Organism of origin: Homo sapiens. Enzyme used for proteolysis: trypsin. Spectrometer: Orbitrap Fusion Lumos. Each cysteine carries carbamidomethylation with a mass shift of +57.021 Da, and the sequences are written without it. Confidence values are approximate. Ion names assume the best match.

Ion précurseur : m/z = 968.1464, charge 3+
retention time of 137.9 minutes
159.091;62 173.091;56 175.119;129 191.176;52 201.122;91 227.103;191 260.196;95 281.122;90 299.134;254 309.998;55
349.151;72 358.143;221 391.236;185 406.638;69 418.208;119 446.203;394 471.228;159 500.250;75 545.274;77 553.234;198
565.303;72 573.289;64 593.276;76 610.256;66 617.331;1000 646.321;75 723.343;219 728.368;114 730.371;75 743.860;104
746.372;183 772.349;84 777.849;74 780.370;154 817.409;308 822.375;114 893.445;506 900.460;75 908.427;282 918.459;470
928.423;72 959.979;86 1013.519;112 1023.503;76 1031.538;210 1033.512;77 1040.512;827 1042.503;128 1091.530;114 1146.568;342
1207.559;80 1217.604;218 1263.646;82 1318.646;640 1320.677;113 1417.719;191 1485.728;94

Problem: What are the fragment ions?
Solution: y2 = 260.196 | y3 = 391.236 | y5 = 617.331 | y6 = 746.372 | y7 = 817.409 | y8 = 918.459 | y9 = 1031.538 | y10 = 1146.568 | y11 = 1217.604 | y12 = 1318.646 | y13 = 1417.719 | b5 = 553.234 | b6 = 610.256 | b7 = 723.343 | b9 = 893.445 | b10 = 1040.512 | y6-H2O = 728.368 | internal TA = 173.091 | internal VT = 201.122 | internal EP = 227.103 | internal PSN-H2O = 281.122 | internal PSN = 299.134 | internal SNF = 349.151 | internal PEM = 358.143 | internal FPSN = 446.203 | internal PEMI = 471.228 | internal PSNFVT = 646.321

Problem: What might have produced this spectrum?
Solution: GETHQGIGLFPSNFVTADLTAEPEMIK (confidence 99%)